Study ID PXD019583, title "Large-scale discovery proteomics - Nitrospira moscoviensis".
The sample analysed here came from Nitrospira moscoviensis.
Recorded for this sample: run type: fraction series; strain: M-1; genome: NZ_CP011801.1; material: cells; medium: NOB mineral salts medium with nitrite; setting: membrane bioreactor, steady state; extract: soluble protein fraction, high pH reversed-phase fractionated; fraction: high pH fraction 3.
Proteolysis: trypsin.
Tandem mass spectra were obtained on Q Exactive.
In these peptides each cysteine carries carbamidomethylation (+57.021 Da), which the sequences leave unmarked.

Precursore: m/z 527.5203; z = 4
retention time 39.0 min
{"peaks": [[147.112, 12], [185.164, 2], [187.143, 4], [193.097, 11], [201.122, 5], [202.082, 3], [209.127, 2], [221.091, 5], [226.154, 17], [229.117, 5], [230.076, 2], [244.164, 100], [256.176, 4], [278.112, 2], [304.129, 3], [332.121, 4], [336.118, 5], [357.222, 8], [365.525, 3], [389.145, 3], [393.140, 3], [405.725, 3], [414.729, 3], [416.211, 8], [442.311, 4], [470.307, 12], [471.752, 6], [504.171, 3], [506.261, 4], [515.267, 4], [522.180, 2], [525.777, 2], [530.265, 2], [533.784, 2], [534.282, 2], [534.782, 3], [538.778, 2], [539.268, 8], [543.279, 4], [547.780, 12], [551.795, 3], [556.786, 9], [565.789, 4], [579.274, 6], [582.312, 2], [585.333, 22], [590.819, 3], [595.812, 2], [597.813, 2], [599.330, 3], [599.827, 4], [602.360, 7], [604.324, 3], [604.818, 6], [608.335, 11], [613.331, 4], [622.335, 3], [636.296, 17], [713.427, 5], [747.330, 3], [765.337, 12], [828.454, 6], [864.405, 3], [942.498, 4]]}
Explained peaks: y(1) +K at 147.11, y(2) +P at 244.16, y(4) +GD at 416.21, y(5) +Y at 579.27, y(6) +G at 636.30, y(7) +E at 765.34, y(8) +V at 864.41, b(2) +RV at 256.18, b(3) +T at 357.22, b(4) +I at 470.31, b(5) +D at 585.33, b(6) +K at 713.43, b(7) +D at 828.45, b(7)++ at 414.73, b(8) +N at 942.50, b(8)++ at 471.75, b(9)++ +S at 515.27, b(10)++ +T at 565.79, b(11)++ +I at 622.34, y(2)-H2O at 226.15, y(7)-H2O at 747.33, b(7)-H2O++ at 405.73, b(9)-H2O++ at 506.26, b(10)-H2O++ at 556.79, b(11)-H2O++ at 613.33, a(4) at 442.31, int. GY-CO at 193.10, int. VT at 201.12, int. NS at 202.08, int. GY at 221.09, int. ID at 229.12, int. DN at 230.08, int. GYG at 278.11, int. YGD at 336.12, int. GYGD at 393.14
Rank 1: RVTIDKDNSTIVEGYGDPK
How sure: secure
Modifications: none
Intensity explained: 74%
Cleavages seen: 16 of 18
Protein: Chaperonin GroEL (groEL, A0A0K2G9S5)
Position in protein: 321-339
Organism: Nitrospira moscoviensis
Precursor neutral mass: 2106.052 Da
Order not shown by the fragments: R1-V2, G16-D17